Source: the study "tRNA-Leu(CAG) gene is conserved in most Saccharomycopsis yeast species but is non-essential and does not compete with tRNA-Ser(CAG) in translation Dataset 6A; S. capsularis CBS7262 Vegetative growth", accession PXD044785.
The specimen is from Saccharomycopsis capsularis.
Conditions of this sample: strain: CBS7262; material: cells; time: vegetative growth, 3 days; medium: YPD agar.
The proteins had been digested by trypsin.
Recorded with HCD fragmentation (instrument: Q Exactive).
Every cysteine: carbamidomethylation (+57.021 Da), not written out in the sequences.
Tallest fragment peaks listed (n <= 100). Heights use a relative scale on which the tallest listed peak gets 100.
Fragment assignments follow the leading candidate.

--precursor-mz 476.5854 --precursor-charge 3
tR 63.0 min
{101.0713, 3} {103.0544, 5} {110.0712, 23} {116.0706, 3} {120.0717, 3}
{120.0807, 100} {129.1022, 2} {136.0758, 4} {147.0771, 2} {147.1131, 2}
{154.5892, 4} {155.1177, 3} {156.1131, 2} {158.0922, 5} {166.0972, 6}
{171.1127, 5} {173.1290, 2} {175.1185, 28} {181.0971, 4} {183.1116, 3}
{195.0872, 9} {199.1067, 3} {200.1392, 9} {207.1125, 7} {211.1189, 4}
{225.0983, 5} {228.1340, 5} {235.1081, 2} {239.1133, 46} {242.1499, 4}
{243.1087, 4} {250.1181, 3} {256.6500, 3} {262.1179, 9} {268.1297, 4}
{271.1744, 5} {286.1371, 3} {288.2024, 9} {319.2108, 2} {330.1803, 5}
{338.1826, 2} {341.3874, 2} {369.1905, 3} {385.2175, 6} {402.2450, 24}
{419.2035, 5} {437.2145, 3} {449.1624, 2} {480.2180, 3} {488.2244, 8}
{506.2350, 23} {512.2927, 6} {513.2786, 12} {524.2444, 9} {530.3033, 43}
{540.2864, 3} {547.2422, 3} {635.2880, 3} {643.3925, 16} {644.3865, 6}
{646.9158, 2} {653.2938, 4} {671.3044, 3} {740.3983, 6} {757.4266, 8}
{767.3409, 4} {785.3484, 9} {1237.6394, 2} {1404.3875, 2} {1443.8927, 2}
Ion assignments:
y1 +R	175.1185
y2 +I	288.2024
y3 +N	402.2450
y4 +Q	530.3033
y5 +I	643.3925
y6 +N	757.4266
b2 +HT	239.1133
b4 +PT	437.2145
b5 +S	524.2444
b7 +FN	785.3484
y1-17	158.0922
y2-17	271.1744
y3-17	385.2175
y4-18	512.2927
y4-17	513.2786
y6-17	740.3983
b4-18	419.2035
b5-18	506.2350
b7-18	767.3409
a2	211.1189
internal TP-28	171.1127
internal TP-18	181.0971
internal TP	199.1067
internal NI-28	200.1392
internal SF-28	207.1125
internal NI	228.1340
internal SF	235.1081
internal IQ	242.1499
internal QN	243.1087
internal FN	262.1179
internal PTS-18	268.1297
internal PTS	286.1371
Imm-Q	101.0713
Imm-H	110.0712
Imm-F	120.0807
Best candidate: HTPTSFNIQNIR
Estimated confidence: very high
Modified residues: none | Calculated monoisotopic mass: 1426.7317 Da | Error: +1.9 ppm | Explained intensity: 79% | Bonds covered: 9 of 11 | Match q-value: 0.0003 | Measured neutral mass: 1426.734 Da | Order taken from the database: H1-T2, P3-T4